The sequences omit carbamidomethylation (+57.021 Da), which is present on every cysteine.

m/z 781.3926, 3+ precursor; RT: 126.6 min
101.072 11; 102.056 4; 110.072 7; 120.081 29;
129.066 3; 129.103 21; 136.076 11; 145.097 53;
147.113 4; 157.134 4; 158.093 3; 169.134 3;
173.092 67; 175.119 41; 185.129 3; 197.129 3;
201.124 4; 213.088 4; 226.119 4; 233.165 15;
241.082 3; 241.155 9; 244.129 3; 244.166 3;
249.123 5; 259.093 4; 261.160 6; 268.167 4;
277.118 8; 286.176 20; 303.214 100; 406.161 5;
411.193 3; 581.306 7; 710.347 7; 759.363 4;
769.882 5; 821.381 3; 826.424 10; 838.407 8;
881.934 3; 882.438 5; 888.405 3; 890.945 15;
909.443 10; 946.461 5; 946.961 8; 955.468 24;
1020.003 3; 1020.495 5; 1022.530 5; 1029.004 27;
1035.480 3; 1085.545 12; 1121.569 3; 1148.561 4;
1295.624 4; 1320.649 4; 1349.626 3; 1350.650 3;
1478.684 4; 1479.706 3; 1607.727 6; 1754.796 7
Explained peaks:
175.119,y1
303.214,y2
581.306,y4
710.347,y5
838.407,y6
909.443,y7
1022.530,y8
1295.624,y11
769.882,y13 2+
826.424,y14 2+
890.945,y15 2+
955.468,y16 2+
1029.004,y17 2+
1085.545,y18 2+
173.092,b2
286.176,b3
1320.649,b12
158.093,y1-NH3
821.381,y6-NH3
411.193,y6-NH3 2+
881.934,y15-H2O 2+
882.438,y15-NH3 2+
946.461,y16-H2O 2+
946.961,y16-NH3 2+
1020.003,y17-H2O 2+
268.167,b3-H2O
145.097,a2
157.134,int. AL-CO
185.129,int. AL
201.124,int. IS
233.165,int. LF-CO
241.082,int. EE-H2O
244.129,int. DK
249.123,int. FE-CO
259.093,int. EE
261.160,int. LF
277.118,int. FE
406.161,int. FEE
101.072,Imm-Q
102.056,Imm-E
120.081,Imm-F
136.076,Imm-Y
1020.495,y17-H2O 2+ iso1
What it could be:
- TALFEEISRSGELAQEYDKR, probability 0.99
PTMs: none
Error: +0.4 ppm
Organism: Homo sapiens
Measured neutral mass: 2341.156 Da

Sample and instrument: The sample comes from Homo sapiens. The sample: material: peripheral blood mononuclear cells; treatment: inflammatory stimulation plus dexamethasone; extract: nuclear proteins; method: Q Exactive LC-MS/MS. Proteolysis was carried out with trypsin. Fragmentation used: HCD.